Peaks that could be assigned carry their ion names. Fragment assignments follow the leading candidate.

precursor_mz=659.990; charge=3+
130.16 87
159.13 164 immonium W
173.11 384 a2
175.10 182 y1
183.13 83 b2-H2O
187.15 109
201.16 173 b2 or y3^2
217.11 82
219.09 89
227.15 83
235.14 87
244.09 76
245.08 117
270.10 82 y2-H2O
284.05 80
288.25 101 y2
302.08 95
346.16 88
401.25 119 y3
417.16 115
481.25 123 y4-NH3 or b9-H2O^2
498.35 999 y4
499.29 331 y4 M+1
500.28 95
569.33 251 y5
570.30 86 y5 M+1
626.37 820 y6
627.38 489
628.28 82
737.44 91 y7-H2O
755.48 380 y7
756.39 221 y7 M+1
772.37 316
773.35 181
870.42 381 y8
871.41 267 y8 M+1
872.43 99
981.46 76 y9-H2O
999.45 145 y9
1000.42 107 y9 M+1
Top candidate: SLGWSFEATEDEGAPLLR
Assignment confidence: 0.99
Next best: -
Modifications: none | Molecular formula: C88H132N22O30 | Matched intensity: 70% | Backbone bonds with an ion: 9 of 17 | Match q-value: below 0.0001 | Taxon: Trichodesmium erythraeum

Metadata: This sample is of Trichodesmium erythraeum IMS101 origin. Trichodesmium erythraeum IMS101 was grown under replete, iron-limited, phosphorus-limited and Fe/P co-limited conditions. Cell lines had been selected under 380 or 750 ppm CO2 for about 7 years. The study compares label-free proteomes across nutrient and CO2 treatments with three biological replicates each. The sample: strain: IMS101. Digestion: trypsin. Instrument: Orbitrap Fusion. Fragment m/z values are accurate only to about 0.5.